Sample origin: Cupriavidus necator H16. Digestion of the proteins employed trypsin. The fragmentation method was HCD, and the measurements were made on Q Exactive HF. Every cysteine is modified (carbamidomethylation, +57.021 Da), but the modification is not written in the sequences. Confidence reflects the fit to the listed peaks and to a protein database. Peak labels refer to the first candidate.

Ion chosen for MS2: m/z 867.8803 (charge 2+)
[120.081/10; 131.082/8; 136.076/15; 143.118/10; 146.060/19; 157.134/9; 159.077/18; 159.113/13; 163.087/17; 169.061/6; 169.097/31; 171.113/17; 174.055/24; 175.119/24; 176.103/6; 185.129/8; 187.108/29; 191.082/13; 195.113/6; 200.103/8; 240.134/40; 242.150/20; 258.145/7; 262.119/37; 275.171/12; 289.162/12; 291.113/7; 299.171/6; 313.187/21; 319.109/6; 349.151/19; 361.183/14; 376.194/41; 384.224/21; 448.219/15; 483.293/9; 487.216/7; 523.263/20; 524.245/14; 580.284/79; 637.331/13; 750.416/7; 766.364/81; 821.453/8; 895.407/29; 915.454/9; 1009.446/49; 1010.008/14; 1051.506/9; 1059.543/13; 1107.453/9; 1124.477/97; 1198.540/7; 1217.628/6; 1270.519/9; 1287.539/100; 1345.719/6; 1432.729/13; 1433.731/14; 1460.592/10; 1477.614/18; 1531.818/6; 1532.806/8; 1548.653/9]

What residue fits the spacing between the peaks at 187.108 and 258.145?
The two peaks differ by 71.037; this matches alanine (A), residue mass 71.037.

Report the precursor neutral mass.
A neutral mass of 1733.746 Da follows from (m/z − 1.00728) × 2.

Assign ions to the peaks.
120.08  imm F
131.08  internal-SA-CO
136.08  imm Y
159.08  internal-SA
159.11  a2
169.10  b2-H2O
175.12  y1
187.11  b2
240.13  b3-H2O
258.15  b3
262.12  internal-AW[Trp->Kynurenin]
289.16  y2
349.15  internal-SAW[Trp->Kynurenin]
376.19  y3
448.22  b4
523.26  y4
580.28  y5
766.36  y6
895.41  y7
1009.45  y8
1107.45  y9-NH3
1124.48  y9
1270.52  y10-NH3
1287.54  y10
1460.59  y11-NH3
1477.61  y11
1548.65  y12

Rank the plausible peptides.
VSAW[Trp->Kynurenin]YDNEWGFSNR
Est. probability: 0.90

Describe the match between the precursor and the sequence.
The theoretical m/z is 867.8790, which gives an error of +1.5 ppm.

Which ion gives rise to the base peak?
m/z 1287.539 = y10; the last 10 residues (YDNEWGFSNR), charge 1+.

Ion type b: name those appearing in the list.
b2, b3 and b4.